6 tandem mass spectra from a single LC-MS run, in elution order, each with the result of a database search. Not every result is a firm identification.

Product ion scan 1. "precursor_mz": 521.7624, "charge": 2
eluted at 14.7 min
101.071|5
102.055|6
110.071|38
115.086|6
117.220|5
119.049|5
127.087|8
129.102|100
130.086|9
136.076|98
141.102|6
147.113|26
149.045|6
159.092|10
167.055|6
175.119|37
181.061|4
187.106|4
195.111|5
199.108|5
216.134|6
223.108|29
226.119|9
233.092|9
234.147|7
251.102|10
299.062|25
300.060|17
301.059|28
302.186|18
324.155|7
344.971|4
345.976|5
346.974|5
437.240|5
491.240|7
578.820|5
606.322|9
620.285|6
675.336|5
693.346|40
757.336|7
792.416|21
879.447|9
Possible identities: {"YSVSGSSTVR": "90%"}
Chemical formula: C43H71N13O17; Matched intensity: 39%; Cleavages seen: 5 of 9; Species: Phaeodactylum tricornutum; Measured neutral mass: 1041.510 Da
Annotation:
101.071|5 <n/a>
102.055|6 <n/a>
110.071|38 <n/a>
115.086|6 <n/a>
117.220|5 <n/a>
119.049|5 <n/a>
127.087|8 <n/a>
129.102|100 <n/a>
130.086|9 <n/a>
136.076|98 <immonium Y>
141.102|6 <n/a>
147.113|26 <n/a>
149.045|6 <n/a>
159.092|10 <n/a>
167.055|6 <n/a>
175.119|37 <y1>
181.061|4 <n/a>
187.106|4 <n/a>
195.111|5 <n/a>
199.108|5 <n/a>
216.134|6 <n/a>
223.108|29 <a2>
226.119|9 <n/a>
233.092|9 <b2-H2O>
234.147|7 <n/a>
251.102|10 <b2>
299.062|25 <n/a>
300.060|17 <n/a>
301.059|28 <n/a>
302.186|18 <n/a>
324.155|7 <n/a>
344.971|4 <n/a>
345.976|5 <n/a>
346.974|5 <n/a>
437.240|5 <n/a>
491.240|7 <n/a>
578.820|5 <n/a>
606.322|9 <y6>
620.285|6 <n/a>
675.336|5 <y7-H2O>
693.346|40 <y7>
757.336|7 <n/a>
792.416|21 <y8>
879.447|9 <y9>

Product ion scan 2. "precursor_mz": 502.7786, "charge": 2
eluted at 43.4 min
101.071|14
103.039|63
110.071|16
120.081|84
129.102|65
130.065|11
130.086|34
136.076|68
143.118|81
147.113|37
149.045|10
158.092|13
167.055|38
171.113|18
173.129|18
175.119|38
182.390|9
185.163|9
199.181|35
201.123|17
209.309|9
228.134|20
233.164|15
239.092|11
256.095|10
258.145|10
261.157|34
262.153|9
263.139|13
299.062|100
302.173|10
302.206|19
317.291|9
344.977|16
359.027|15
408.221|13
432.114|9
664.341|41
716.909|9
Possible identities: {"GLGIGAQFGGK": "90%"}
Chemical formula: C45H73N13O13; Matched intensity: 42%; Cleavages seen: 6 of 10; Species: Phaeodactylum tricornutum; Measured neutral mass: 1003.543 Da
Annotation:
101.071|14 <immonium Q>
103.039|63 <n/a>
110.071|16 <n/a>
120.081|84 <immonium F>
129.102|65 <y1-H2O>
130.065|11 <n/a>
130.086|34 <y1-NH3>
136.076|68 <n/a>
143.118|81 <a2>
147.113|37 <y1>
149.045|10 <n/a>
158.092|13 <n/a>
167.055|38 <n/a>
171.113|18 <b2>
173.129|18 <n/a>
175.119|38 <n/a>
182.390|9 <n/a>
185.163|9 <n/a>
199.181|35 <n/a>
201.123|17 <n/a>
209.309|9 <n/a>
228.134|20 <b3>
233.164|15 <n/a>
239.092|11 <n/a>
256.095|10 <n/a>
258.145|10 <n/a>
261.157|34 <y3>
262.153|9 <n/a>
263.139|13 <n/a>
299.062|100 <n/a>
302.173|10 <n/a>
302.206|19 <n/a>
317.291|9 <n/a>
344.977|16 <n/a>
359.027|15 <n/a>
408.221|13 <y4>
432.114|9 <n/a>
664.341|41 <y7>
716.909|9 <n/a>

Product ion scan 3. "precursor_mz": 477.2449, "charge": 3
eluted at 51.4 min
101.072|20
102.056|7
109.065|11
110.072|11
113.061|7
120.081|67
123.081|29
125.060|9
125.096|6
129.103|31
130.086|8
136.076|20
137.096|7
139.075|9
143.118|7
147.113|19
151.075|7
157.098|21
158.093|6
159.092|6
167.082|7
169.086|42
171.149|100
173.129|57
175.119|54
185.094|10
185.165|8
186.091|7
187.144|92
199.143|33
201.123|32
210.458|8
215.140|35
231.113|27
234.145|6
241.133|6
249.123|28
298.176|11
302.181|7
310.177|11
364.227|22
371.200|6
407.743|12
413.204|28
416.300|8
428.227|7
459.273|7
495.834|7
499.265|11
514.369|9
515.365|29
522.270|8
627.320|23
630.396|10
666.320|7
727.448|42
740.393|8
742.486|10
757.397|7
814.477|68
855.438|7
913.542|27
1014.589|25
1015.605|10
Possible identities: no peptide assigned
Measured neutral mass: 1428.713 Da

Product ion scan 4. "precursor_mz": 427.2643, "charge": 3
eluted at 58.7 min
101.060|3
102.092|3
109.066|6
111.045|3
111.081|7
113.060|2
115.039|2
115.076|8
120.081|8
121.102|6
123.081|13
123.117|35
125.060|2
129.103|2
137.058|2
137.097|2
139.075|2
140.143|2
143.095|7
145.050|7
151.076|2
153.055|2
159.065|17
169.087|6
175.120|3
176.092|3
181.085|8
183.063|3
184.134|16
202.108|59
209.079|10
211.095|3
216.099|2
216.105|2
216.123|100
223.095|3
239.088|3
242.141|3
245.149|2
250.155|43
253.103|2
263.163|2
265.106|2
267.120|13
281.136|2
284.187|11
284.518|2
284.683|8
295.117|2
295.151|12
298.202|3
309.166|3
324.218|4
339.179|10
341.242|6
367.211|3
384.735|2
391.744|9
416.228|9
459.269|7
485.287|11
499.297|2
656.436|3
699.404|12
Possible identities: no reliable match
Measured neutral mass: 1278.771 Da

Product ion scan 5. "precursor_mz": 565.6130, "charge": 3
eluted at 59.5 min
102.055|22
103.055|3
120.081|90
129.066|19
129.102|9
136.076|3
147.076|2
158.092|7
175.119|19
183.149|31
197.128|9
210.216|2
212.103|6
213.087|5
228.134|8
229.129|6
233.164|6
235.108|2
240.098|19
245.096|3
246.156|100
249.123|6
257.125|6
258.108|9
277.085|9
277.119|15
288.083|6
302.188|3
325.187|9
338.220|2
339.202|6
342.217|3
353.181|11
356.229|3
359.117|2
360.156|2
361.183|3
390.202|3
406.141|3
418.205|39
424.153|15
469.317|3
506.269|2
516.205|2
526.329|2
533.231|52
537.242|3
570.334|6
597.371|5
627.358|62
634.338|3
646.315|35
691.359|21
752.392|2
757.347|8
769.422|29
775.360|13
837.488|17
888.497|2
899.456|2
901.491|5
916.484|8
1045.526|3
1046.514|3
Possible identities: {"EQIFEM[+15.9949]PIGGAAIM[+15.9949]R": "90%"}
Chemical formula: C73H119N19O23S2; Matched intensity: 44%; Cleavages seen: 6 of 14; Species: Phaeodactylum tricornutum; Measured neutral mass: 1693.817 Da
Annotation:
102.055|22 <a1>
103.055|3 <n/a>
120.081|90 <immonium F>
129.066|19 <n/a>
129.102|9 <n/a>
136.076|3 <n/a>
147.076|2 <n/a>
158.092|7 <y1-NH3>
175.119|19 <y1>
183.149|31 <n/a>
197.128|9 <n/a>
210.216|2 <n/a>
212.103|6 <n/a>
213.087|5 <n/a>
228.134|8 <internal-IGG>
229.129|6 <n/a>
233.164|6 <n/a>
235.108|2 <n/a>
240.098|19 <b2-H2O>
245.096|3 <n/a>
246.156|100 <n/a>
249.123|6 <n/a>
257.125|6 <internal-GGAA>
258.108|9 <b2>
277.085|9 <n/a>
277.119|15 <n/a>
288.083|6 <n/a>
302.188|3 <n/a>
325.187|9 <internal-PIGG>
338.220|2 <n/a>
339.202|6 <n/a>
342.217|3 <n/a>
353.181|11 <b3-H2O>
356.229|3 <n/a>
359.117|2 <n/a>
360.156|2 <n/a>
361.183|3 <n/a>
390.202|3 <internal-IFE>
406.141|3 <internal-FEM[+15.9949]-H2O>
418.205|39 <y3-NH3>
424.153|15 <internal-FEM[+15.9949]>
469.317|3 <n/a>
506.269|2 <y4>
516.205|2 <n/a>
526.329|2 <n/a>
533.231|52 <n/a>
537.242|3 <internal-IFEM[+15.9949]>
570.334|6 <y6-CH4SO>
597.371|5 <n/a>
627.358|62 <y7-CH4SO>
634.338|3 <y6>
646.315|35 <n/a>
691.359|21 <y7>
752.392|2 <n/a>
757.347|8 <n/a>
769.422|29 <n/a>
775.360|13 <n/a>
837.488|17 <n/a>
888.497|2 <n/a>
899.456|2 <n/a>
901.491|5 <y9>
916.484|8 <n/a>
1045.526|3 <n/a>
1046.514|3 <n/a>

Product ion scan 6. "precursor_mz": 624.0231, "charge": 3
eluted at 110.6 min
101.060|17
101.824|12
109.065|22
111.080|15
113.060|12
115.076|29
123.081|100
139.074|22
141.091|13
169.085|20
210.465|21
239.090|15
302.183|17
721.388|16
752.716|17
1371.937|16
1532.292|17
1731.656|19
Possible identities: no confident match
Measured neutral mass: 1869.047 Da

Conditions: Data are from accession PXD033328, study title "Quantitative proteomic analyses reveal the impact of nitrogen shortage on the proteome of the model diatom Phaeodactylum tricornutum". Taxonomy: Phaeodactylum tricornutum. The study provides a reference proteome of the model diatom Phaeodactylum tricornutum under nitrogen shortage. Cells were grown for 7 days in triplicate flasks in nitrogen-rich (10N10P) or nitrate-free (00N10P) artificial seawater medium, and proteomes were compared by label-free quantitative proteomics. 20 µg protein stacked in NuPAGE gel, in-gel trypsin digestion, tip-based strong cation exchange into 4 fractions, C18 desalting; nanoLC (Reprosil C18, 140 min gradient) on Q Exactive HF, data-dependent MS/MS. Peptides were generated by digestion with trypsin. Run on Q Exactive HF, fragmented with HCD.